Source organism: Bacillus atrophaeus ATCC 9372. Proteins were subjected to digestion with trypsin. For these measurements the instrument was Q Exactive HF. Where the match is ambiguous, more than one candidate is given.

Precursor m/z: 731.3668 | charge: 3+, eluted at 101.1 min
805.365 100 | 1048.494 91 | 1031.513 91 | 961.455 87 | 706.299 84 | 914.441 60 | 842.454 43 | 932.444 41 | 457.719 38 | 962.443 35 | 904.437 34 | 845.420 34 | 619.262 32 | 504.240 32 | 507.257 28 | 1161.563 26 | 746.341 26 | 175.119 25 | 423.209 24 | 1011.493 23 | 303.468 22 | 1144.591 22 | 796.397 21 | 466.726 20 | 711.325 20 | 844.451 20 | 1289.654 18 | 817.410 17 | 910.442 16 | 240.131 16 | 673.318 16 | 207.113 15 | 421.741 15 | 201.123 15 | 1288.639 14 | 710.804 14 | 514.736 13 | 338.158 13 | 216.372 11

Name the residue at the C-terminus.
R = arginine.

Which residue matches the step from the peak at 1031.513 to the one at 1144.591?
It works out to 113.078, which fits leucine or isoleucine (L/I) (residue mass 113.084).

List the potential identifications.
RIEEM(ox)AVSVLSGVVSDEAER (confidence 0.99)

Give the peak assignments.
- 175.12: y(1)
- 504.24: y(4)
- 619.26: y(5)
- 706.30: y(6)
- 805.37: y(7)
- 904.44: y(8)
- 961.46: y(9)
- 1048.49: y(10)
- 1161.56: y(11)
- 338.16: b(5) 2+
- 746.34: b(6)
- 845.42: b(7)
- 423.21: b(7) 2+
- 932.44: b(8)
- 466.73: b(8) 2+
- 1031.51: b(9)
- 1144.59: b(10)
- 1288.64: b(12)
- 914.44: b(8)-H2O
- 457.72: b(8)-H2O 2+
- 507.26: b(9)-H2O 2+
- 201.12: int LS
- 1289.65: b(12) M+1

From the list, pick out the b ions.
b5, b6, b7, b8, b9, b10 and b12.